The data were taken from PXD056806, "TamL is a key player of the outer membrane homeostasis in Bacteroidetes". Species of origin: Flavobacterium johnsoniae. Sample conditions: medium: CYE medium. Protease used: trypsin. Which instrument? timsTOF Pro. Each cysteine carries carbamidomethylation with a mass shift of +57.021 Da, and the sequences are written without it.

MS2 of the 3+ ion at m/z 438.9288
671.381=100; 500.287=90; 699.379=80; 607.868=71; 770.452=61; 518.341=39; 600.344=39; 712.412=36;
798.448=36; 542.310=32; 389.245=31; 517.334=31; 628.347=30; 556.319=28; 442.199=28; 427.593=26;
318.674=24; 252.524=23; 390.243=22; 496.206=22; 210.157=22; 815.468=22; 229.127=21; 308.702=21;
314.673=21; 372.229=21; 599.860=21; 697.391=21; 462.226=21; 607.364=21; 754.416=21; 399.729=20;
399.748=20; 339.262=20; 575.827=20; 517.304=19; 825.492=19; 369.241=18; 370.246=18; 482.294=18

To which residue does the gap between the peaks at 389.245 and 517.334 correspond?
The separation is 128.089, consistent with lysine (K) at residue mass 128.095.

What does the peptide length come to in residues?
11 residues long.

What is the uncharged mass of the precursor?
In daltons, 1313.765, from (m/z − 1.00728) × 3.

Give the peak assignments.
389.25 (y3 +IEK), 517.33 (y4 +K), 308.70 (y5^2 +V), 607.36 (y10^2), 500.29 (b4), 628.35 (b5 +Q), 314.67 (b5^2), 699.38 (b6 +A), 798.45 (b7 +V), 399.73 (b7^2), 542.31 (y9-17^2), 575.83 (b10-18^2), 600.34 (a5), 671.38 (a6), 770.45 (a7)

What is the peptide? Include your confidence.
1. TLREQAVKIEK (prob. 0.99)

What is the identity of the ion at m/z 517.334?
At m/z 517.334 the ion is y4, which denotes the last 4 residues (KIEK), charge 1+.

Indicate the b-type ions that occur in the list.
b4, b5, b6 and b7.

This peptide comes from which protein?
cytochrome-c oxidase (SAMN05444388_105281, A0A1M5PA30), residues 661 to 671.